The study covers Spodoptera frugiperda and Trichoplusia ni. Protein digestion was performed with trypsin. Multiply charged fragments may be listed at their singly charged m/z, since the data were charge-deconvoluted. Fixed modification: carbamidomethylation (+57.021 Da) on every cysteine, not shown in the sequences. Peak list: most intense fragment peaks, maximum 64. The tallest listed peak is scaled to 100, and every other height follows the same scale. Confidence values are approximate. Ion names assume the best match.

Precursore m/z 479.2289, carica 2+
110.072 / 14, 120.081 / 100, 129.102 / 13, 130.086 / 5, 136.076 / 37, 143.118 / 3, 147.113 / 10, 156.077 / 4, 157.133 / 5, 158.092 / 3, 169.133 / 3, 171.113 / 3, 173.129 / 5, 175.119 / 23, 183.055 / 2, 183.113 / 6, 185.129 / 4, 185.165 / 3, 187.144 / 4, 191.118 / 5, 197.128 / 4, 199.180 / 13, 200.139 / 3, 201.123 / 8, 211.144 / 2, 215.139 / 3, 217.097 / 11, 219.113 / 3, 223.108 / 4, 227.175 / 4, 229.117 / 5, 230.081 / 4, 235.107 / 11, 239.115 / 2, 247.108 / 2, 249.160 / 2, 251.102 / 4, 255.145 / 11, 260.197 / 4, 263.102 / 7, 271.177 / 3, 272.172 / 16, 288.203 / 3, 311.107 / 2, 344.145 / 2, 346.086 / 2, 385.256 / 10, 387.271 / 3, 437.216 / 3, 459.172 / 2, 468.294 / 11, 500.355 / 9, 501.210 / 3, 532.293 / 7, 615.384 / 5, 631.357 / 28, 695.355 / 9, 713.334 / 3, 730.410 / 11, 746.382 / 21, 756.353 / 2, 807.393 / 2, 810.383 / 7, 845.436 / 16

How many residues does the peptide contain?
The peptide is 7 residues long.

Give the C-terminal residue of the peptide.
That is arginine (R).

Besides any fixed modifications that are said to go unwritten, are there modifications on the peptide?
Yes. On the peptide: oxidation on M4.

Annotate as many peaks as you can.
y1 175.119, y2 272.172, y3 385.256, y4 532.293, y5 695.355, y6 810.383, b2 263.102, y1-NH3 158.092, y2-NH3 255.145, y4-CH4SO 468.294, y5-CH4SO 631.357, y6-CH4SO 746.382, a2 235.107, internal-IP 211.144, internal-YM[+15.9949] 311.107, immonium F 120.081, immonium Y 136.076

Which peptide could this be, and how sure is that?
FDYM[+15.9949]IPR (near certain, 99%)

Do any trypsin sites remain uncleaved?
None.